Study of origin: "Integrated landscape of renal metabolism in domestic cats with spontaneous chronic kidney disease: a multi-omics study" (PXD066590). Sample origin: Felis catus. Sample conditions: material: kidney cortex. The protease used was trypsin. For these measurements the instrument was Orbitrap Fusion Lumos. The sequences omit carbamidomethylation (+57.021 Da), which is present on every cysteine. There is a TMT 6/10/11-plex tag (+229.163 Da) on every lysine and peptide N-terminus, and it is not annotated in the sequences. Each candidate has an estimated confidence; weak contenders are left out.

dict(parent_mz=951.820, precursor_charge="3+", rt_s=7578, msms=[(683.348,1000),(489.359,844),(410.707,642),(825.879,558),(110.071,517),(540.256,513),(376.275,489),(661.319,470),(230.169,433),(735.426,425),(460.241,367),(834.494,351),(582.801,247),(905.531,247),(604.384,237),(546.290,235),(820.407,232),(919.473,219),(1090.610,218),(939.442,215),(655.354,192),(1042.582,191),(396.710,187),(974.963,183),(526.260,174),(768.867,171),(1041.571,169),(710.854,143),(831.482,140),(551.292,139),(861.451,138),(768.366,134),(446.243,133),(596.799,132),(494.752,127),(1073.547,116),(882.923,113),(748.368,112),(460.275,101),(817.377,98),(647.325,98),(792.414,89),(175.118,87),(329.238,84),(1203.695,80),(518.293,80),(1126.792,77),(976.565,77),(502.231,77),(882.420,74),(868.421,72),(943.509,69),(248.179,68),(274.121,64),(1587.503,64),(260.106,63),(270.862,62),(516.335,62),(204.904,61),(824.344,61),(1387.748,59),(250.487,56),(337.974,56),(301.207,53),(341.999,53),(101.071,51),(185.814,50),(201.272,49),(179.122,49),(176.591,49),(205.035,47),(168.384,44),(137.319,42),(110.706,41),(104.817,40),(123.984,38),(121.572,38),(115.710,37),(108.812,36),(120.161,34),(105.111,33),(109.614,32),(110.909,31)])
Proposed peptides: {"AGGMHHVCIEVDDINAAVMDLK": 0.99}
Formula: C116[13C]8H203N31[15N]2O37S3
Theoretical neutral mass: 2852.4389 Da
Matched intensity: 72%
Bond coverage: 19 of 21
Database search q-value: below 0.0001
Residues the ladder does not order: G2-M4
Ion assignments:
m/z 110.071: imm(H)
m/z 230.169: cleaved tag
m/z 260.106: int(VC)
m/z 274.121: int(CI)
m/z 301.207: b1
m/z 376.275: y1
m/z 410.707: b6^2+
m/z 460.241: b7^2+
m/z 489.359: y2
m/z 502.231: int(VCIE)
m/z 518.293: a4
m/z 540.256: b8^2+
m/z 546.290: b4
m/z 596.799: b9^2+
m/z 604.384: y3
m/z 655.354: a5
m/z 661.319: b10^2+
m/z 683.348: b5
m/z 710.854: b11^2+
m/z 735.426: y4
m/z 768.366: b12^2+
m/z 768.867: b12^2+ 13C
m/z 792.414: a6
m/z 820.407: b6
m/z 825.879: b13^2+
m/z 834.494: y5
m/z 882.420: b14^2+
m/z 882.923: b14^2+ 13C
m/z 905.531: y6
m/z 919.473: b7
m/z 939.442: b15^2+
m/z 974.963: b16^2+
m/z 976.565: y7
m/z 1090.610: y8
m/z 1203.695: y9